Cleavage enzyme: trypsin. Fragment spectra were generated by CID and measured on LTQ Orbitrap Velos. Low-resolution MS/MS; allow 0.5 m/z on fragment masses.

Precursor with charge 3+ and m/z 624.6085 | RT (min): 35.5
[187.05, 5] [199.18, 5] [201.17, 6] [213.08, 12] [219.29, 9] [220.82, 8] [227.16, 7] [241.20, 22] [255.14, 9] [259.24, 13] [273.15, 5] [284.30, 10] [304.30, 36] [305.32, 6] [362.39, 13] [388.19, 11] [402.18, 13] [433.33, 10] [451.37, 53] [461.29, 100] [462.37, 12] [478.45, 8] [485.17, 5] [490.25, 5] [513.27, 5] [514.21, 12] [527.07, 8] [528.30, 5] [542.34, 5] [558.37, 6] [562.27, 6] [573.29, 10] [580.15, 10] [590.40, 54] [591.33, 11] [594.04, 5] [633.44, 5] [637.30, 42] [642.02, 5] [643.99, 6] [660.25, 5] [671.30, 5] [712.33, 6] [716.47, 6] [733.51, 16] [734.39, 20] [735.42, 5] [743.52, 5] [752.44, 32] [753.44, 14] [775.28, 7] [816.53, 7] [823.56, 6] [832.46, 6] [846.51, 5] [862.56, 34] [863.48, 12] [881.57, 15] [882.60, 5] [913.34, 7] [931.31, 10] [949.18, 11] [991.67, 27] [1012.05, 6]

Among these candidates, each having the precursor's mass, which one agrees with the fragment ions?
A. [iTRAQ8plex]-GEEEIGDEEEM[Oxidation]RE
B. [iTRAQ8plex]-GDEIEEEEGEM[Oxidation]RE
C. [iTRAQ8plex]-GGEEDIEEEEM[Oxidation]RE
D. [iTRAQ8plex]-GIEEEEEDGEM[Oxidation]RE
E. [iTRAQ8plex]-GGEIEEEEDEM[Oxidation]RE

The peptide is [iTRAQ8plex]-GIEEEEEDGEM[Oxidation]RE (D).

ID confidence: 99%
What each peak is: y2 304.30 | b1 362.39 | y3-H2O 433.33 | y3 451.37 | y5 637.30 | b4 733.51 | y6-H2O 734.39 | y6 752.44 | y6 13C 753.44 | b5 862.56 | b5 13C 863.48 | y7 881.57 | y7 13C 882.60 | b6 991.67